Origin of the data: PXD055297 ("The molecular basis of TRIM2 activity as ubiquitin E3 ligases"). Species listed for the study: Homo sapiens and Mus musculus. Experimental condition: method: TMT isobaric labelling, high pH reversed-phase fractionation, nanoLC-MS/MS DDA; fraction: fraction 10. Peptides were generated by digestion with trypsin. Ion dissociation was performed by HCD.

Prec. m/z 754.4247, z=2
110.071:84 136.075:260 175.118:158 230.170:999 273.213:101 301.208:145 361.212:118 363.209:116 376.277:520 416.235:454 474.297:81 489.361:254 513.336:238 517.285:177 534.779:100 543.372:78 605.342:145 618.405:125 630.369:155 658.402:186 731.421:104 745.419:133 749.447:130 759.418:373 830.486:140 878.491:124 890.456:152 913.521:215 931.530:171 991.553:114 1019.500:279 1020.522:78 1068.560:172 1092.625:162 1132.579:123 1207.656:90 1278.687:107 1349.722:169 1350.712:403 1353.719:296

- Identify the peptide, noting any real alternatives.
  [TMT6plex]-ADTLEMELK[TMT6plex]
Assignment confidence: 0.99

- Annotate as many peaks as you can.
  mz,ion
230.170,whole tag
376.277,y1
416.235,b2
759.418,b5
1019.500,b7
489.361,y2
517.285,b3
1092.625,y7
630.369,b4
890.456,b6
301.208,b1
745.419,parent-18^2+
749.447,y4
618.405,y3
878.491,y5
1132.579,b8
731.421,a5
273.213,a1
1207.656,y8

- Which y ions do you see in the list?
  y1, y2, y3, y4, y5, y7 and y8.